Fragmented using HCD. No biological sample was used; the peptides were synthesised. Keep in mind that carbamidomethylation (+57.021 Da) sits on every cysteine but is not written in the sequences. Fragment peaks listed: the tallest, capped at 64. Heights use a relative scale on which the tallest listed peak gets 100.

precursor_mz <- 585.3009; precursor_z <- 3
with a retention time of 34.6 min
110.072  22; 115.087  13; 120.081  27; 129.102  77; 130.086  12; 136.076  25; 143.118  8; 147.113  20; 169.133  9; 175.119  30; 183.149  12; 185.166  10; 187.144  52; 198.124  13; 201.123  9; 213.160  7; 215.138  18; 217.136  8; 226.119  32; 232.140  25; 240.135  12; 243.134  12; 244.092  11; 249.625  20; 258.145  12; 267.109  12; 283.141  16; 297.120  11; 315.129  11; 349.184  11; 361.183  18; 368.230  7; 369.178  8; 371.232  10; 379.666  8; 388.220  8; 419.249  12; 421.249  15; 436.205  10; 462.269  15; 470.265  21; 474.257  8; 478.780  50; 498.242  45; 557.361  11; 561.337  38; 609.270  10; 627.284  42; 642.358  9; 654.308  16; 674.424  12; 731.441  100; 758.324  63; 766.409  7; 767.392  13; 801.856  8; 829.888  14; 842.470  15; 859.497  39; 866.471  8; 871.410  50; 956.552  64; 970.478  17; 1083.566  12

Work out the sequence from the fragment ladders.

Precursor (3+) at m/z 585.3009: neutral mass 1752.881 Da.

y series, read from the C-terminus, starting from water plus a proton (19.018):
y1 175.119: +156.101 = R
y2 232.140: +57.021 = G
y3 361.183: +129.043 = E
y4 498.242: +137.059 = H
y5 627.284: +129.042 = E
y6 758.324: +131.040 = M
y7 871.410: +113.086 = L/I
y8 970.478: +99.068 = V
y9 1083.566: +113.088 = L/I
Gap from the last y ion to MH+: 670.32 = a stretch of undetermined residues

b ladder, starting at 1.007 for a proton, read from the N-terminus:
b2 244.092: +243.085 = possibly D + Q, or E + N, or G + W (order not shown)
b3 315.129: +71.037 = A

b 315.129 plus y 1083.566 differs from the neutral mass plus two protons by 356.20 = a stretch of undetermined residues

What the steps support is <243.085>A<356.20>LVLMEHEGR; they leave the rest open. Leu and Ile weigh the same, so both are written L.

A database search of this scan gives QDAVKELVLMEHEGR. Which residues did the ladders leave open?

The gap of 243.085 is QD, calculated 243.086.
The gap of 356.20 is VKE, calculated 356.206.
The peptide's calculated mass is 1752.883 Da.

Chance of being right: 0.99
Fragment assignments: 110.072 [imm(H)]; 175.119 [y1]; 232.140 [y2]; 244.092 [b2]; 249.625 [y4++]; 297.120 [b3-H2O]; 315.129 [b3]; 361.183 [y3]; 371.232 [internal-KEL]; 379.666 [y6++]; 436.205 [y7++]; 498.242 [y4]; 609.270 [y5-H2O]; 627.284 [y5]; 654.308 [b6-NH3]; 758.324 [y6]; 766.409 [b7-H2O]; 767.392 [b7-NH3]; 871.410 [y7]; 970.478 [y8]; 1083.566 [y9]